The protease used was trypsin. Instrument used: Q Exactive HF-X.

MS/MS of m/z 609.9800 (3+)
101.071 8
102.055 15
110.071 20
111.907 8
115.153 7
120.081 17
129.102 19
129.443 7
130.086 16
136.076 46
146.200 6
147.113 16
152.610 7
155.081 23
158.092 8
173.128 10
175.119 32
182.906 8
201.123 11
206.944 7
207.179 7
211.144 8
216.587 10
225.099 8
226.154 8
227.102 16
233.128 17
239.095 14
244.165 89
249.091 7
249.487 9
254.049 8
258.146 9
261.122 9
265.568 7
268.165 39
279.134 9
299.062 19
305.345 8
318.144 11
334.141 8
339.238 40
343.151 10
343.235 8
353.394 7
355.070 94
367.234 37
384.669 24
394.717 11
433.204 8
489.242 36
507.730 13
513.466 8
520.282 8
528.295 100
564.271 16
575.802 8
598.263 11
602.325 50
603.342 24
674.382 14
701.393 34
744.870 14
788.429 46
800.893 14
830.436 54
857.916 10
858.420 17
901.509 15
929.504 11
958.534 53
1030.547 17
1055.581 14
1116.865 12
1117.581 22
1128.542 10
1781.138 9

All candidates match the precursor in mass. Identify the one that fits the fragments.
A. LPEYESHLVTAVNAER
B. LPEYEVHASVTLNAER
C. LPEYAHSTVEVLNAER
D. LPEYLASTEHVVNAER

Option: C; peptide: LPEYAHSTVEVLNAER. Matched b and y ions by option: 5 for A, 6 for B, 12 for C and 5 for D.

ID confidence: confident, 99%
Fragment annotation: 175.119 y1; 489.242 y4; 602.325 y5; 701.393 y6; 830.436 y7; 929.504 y8; 1030.547 y9; 1117.581 y10; 744.870 y13(2+); 857.916 y15(2+); 211.144 b2; 564.271 b10(2+); 158.092 y1-NH3; 598.263 int PEYAH; 102.055 imm E; 110.071 imm H; 136.076 imm Y; 858.420 y15(2+) iso1
Looks chimeric with: YPGLNATEVVR (2+), giving 261.122 b2; 318.144 b3; 603.342 y5; 674.382 y6; 788.429 y7; 901.509 y8; 958.534 y9; 1055.581 y10